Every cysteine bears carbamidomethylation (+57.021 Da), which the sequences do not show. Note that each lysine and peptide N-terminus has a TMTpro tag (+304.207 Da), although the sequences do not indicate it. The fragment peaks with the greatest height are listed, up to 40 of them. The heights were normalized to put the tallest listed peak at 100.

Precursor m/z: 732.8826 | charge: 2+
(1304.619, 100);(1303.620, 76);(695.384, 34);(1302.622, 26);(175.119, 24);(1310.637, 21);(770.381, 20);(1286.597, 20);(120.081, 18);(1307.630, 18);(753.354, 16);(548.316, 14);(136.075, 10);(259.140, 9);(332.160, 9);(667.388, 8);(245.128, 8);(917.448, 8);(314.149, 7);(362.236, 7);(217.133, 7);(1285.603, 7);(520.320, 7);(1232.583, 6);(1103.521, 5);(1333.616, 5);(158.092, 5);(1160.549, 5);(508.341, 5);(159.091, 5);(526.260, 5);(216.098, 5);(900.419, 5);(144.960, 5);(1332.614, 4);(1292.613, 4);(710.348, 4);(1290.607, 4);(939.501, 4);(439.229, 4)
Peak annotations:
Imm-F: 120.081
Imm-Y: 136.075
y1-17: 158.092
Imm-W: 159.091
y1: 175.119
y2-17: 259.140
internal PFS-18: 314.149
internal PFS: 332.160
b1: 362.236
y3: 439.229
a2: 520.320
y4: 526.260
b2: 548.316
a3: 667.388
b3: 695.384
y6-17: 753.354
y6: 770.381
y7-17: 900.419
y7: 917.448
b5: 939.501
y8: 1103.521
Sequences that fit:
  GWFPFSYTR | 99%
Modifications: only the fixed ones; Formula: C66[13C]7H98N14[15N]2O16; Calculated monoisotopic mass: 1463.7522 Da; Matched intensity: 40%; Protein match: BAR/IMD domain-containing adapter protein 2 (BAIAP2, Q9UQB8); Residues: 425-433; Precursor neutral mass: 1463.751 Da

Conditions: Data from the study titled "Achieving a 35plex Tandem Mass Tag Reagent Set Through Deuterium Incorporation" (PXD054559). Derived from Homo sapiens. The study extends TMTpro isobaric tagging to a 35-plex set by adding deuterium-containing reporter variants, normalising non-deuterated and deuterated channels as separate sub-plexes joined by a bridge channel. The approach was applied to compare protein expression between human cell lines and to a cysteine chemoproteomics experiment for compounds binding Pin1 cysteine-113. The sample was digested using trypsin. Acquired with HCD fragmentation.